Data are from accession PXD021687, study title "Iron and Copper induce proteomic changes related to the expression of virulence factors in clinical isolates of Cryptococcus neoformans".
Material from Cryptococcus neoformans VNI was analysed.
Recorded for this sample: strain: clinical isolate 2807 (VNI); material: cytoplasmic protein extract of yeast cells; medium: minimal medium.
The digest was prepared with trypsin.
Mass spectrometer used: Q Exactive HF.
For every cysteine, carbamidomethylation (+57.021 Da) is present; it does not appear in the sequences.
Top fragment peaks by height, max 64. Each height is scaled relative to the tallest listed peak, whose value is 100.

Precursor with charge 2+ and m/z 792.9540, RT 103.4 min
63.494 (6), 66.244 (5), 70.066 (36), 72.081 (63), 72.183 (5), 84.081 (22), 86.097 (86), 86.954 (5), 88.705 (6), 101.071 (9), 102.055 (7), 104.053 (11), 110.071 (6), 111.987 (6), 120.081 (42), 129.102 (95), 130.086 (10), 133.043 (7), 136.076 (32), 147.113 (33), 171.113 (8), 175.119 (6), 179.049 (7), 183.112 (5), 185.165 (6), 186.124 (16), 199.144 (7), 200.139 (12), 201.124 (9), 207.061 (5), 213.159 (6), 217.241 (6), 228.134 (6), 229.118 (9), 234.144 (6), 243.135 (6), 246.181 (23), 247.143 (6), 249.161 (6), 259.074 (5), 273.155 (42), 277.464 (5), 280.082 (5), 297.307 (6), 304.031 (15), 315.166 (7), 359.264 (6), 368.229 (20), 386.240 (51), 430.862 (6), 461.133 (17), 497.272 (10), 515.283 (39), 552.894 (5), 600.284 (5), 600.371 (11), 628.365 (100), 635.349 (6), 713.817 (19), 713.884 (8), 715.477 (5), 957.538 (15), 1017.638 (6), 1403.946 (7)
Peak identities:
mz,ion
70.07,imm P
72.08,imm V
84.08,imm K-NH3
86.10,imm L/I
102.06,imm E
129.10,y1-H2O
130.09,y1-NH3
147.11,y1
185.17,internal IV-CO
186.12,internal GK
201.12,internal DI-CO
213.16,internal IV
229.12,internal DI
243.14,internal LE
246.18,y2
273.16,b3
359.26,y3
368.23,b4-H2O
386.24,b4
497.27,b5-H2O
515.28,b5
600.37,a6
628.37,b6
957.54,y8
Call: SGKLEIPTWVDIVK
ID confidence: 99%
Modified residues: none | Calculated mass: 1583.8923 Da | Precursor mass error: +0.7 ppm | Intensity explained: 67% | Bonds covered: 7 of 13 | Protein match: Small subunit ribosomal protein S19e (CNAG_03000, J9VH03) | Position in protein: 23-36 | Protein's organism: Cryptococcus neoformans | Precursor neutral mass: 1583.893 Da | Residues the ladder does not order: S1-K3, P7-D11